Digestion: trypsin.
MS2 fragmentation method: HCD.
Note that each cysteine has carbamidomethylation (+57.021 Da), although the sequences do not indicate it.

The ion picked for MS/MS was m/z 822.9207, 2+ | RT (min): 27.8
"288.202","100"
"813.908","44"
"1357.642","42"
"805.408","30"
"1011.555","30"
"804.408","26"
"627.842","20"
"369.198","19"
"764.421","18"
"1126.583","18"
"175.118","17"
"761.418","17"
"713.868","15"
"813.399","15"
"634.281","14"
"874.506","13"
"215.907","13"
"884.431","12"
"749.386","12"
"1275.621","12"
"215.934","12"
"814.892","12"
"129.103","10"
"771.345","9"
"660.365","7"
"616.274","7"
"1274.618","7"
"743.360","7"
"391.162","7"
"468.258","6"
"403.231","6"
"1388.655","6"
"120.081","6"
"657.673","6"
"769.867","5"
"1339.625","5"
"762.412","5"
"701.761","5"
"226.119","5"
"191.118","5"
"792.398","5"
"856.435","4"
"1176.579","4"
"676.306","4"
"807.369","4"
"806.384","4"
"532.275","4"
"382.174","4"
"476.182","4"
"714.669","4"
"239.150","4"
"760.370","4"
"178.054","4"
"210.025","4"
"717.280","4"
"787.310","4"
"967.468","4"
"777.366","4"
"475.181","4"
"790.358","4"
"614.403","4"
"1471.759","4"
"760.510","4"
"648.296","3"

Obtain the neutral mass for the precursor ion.
1643.827 Da; that is (m/z − 1.00728) times 2.

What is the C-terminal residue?
It is arginine (R).

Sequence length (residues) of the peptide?
14 amino acid residues.

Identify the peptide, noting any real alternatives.
FAGDKDHLTKEDLR
Match probability: 0.99

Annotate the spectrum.
- 288.202: y2
- 813.908: parent-H2O²⁺
- 1357.642: b12
- 1011.555: y8
- 627.842: y10²⁺
- 1126.583: y9
- 175.118: y1
- 761.418: y6
- 713.868: y12²⁺
- 634.281: b6
- 874.506: y7
- 884.431: b8
- 749.386: y13²⁺
- 771.345: b7
- 660.365: y5
- 616.274: b6-H2O
- 391.162: b4
- 403.231: y3
- 120.081: immonium F
- 1339.625: b12-H2O
- 191.118: a2
- 856.435: a8
- 532.275: y4
- 967.468: b9-H2O

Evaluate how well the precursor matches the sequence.
With a calculated m/z of 822.9206, the error comes to +0.1 ppm.

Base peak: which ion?
The peak at m/z 288.202 is assigned to y2, which represents the last 2 residues (LR), charge 1+.

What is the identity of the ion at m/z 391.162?
m/z 391.162 = b4; the first 4 residues (FAGD), charge 1+.